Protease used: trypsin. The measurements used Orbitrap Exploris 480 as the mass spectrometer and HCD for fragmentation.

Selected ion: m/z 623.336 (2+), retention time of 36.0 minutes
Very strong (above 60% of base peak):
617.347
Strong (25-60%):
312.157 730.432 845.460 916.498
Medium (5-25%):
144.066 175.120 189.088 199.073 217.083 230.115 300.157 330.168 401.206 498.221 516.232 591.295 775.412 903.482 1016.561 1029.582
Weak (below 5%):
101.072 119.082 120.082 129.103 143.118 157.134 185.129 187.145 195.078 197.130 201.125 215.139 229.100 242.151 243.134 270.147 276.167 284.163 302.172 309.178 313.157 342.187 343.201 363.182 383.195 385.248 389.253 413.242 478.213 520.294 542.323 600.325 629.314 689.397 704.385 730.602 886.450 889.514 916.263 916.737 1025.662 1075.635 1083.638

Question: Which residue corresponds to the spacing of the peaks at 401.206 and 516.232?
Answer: A residue mass of 115.027, that of aspartate (D), matches the observed gap of 115.026.

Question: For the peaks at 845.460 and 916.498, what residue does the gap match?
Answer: The separation is 71.038, consistent with alanine (A) at residue mass 71.037.

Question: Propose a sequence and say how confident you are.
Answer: DTLADIPMLTR (99%)

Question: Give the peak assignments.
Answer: internal LA-CO = 157.134; y1 = 175.120; internal LA = 185.129; internal TL-CO = 187.145; a2 = 189.088; internal TL-H2O = 197.130; b2-H2O = 199.073; internal TL = 215.139; b2 = 217.083; internal PM = 229.100; y2 = 276.167; internal LAD = 300.157; a3 = 302.172; y5++ = 309.178; b3-H2O = 312.157; b3 = 330.168; internal IPM = 342.187; b4-H2O = 383.195; y3 = 389.253; b4 = 401.206; internal LADI = 413.242; b5-H2O = 498.221; b5 = 516.232; y4 = 520.294; y5-NH3 = 600.325; y5 = 617.347; b6 = 629.314; y6 = 730.432; y7 = 845.460; y8 = 916.498; y9 = 1029.582

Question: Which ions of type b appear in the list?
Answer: b2, b3, b4, b5 and b6.

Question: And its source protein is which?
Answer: Radical SAM protein (C3Y92_18835, A0A4P6HPF7, Solidesulfovibrio carbinolicus), residues 173 to 183.